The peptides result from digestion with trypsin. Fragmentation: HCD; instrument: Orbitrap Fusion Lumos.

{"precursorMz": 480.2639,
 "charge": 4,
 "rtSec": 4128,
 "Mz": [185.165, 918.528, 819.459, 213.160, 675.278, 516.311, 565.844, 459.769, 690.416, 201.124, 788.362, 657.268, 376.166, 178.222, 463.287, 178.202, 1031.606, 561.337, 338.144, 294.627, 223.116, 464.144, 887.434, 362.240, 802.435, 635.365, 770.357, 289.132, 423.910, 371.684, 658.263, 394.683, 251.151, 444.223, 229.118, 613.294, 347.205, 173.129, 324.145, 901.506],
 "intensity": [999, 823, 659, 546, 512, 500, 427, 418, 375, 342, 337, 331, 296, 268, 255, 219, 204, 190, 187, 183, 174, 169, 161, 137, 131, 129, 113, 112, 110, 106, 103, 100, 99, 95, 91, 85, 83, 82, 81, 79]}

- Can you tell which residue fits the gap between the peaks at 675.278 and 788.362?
  Observed difference: 113.084. Matching residue: leucine or isoleucine (L/I). Residue mass: 113.084.

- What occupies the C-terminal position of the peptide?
  It is lysine (K).

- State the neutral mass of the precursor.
  1917.026 Da, found by subtracting 1.00728 from the m/z and multiplying the difference by 4.

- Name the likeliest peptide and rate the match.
  C(cam)KSPN(deam)SIVIVENLTSKK, 0.95

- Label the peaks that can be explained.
  173.129 int. SI-CO, 185.165 int. IV-CO, 201.124 int. SI, 213.160 int. IV, 229.118 int. VE, 289.132 b2, 294.627 b5²⁺, 338.144 b6²⁺, 362.240 y3, 376.166 b3, 394.683 b7²⁺, 444.223 b8²⁺, 459.769 y8²⁺, 463.287 y4, 516.311 y9²⁺, 565.844 y10²⁺, 657.268 b6-H2O, 658.263 b6-NH3, 675.278 b6, 690.416 y6, 770.357 b7-H2O, 788.362 b7, 802.435 y7-NH3, 819.459 y7, 887.434 b8, 901.506 y8-NH3, 918.528 y8, 1031.606 y9

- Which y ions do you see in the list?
  y3, y4, y6, y7, y8, y9 and y10.